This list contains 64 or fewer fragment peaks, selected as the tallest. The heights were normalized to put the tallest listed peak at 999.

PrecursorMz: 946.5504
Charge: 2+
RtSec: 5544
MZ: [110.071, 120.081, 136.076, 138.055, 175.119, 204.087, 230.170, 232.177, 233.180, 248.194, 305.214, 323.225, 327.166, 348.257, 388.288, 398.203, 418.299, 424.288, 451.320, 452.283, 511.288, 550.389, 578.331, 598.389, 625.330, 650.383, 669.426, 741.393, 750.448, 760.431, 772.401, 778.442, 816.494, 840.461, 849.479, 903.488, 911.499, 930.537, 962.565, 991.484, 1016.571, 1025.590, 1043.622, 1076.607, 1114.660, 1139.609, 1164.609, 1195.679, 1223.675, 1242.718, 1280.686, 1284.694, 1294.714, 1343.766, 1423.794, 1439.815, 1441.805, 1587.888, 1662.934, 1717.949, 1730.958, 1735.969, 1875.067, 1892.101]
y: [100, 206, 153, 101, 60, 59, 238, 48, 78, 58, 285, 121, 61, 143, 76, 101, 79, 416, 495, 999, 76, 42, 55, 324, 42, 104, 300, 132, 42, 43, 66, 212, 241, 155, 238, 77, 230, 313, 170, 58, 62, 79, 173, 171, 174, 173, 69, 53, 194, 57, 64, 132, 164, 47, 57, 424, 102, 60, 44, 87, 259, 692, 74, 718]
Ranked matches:
  [TMTpro]-FPTQALNFAFK[TMTpro] (firm, 99%)
Modified residues: a TMTpro tag on the N-terminus and a TMTpro tag on K11; Molecular formula: C79[13C]14H140N16[15N]4O21; Monoisotopic mass: 1891.0853 Da; Mass error: +0.5 ppm; Cleavages seen: 10 of 10; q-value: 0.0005; Neutral mass: 1891.086 Da; Cleavage: one end was not made by the enzyme; Order not fixed by the main ion series: none
Identified fragments: 120.081 is immonium F, 305.214 is intact tag, 327.166 is int PTQ, 398.203 is int PTQA, 424.288 is a1, 451.320 is y1, 452.283 is b1, 511.288 is int PTQAL, 598.389 is y2, 625.330 is int PTQALN, 650.383 is b3, 669.426 is y3, 750.448 is a4, 760.431 is b4-H2O, 778.442 is b4, 816.494 is y4, 849.479 is b5, 930.537 is y5, 962.565 is b6, 1043.622 is y6, 1076.607 is b7, 1114.660 is y7, 1195.679 is a8, 1223.675 is b8, 1242.718 is y8, 1294.714 is b9, 1343.766 is y9, 1892.101 is parent

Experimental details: Source organism: Rattus norvegicus. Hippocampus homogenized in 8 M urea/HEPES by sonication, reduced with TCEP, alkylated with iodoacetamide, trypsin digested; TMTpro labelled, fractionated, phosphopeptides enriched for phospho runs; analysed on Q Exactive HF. Recorded for this sample: material: hippocampus; time: aged (70 weeks old at start); tmt mix: ethanol gavage and water gavage rats; fraction: 1. The proteins underwent trypsin digestion. Data acquired on Q Exactive HF.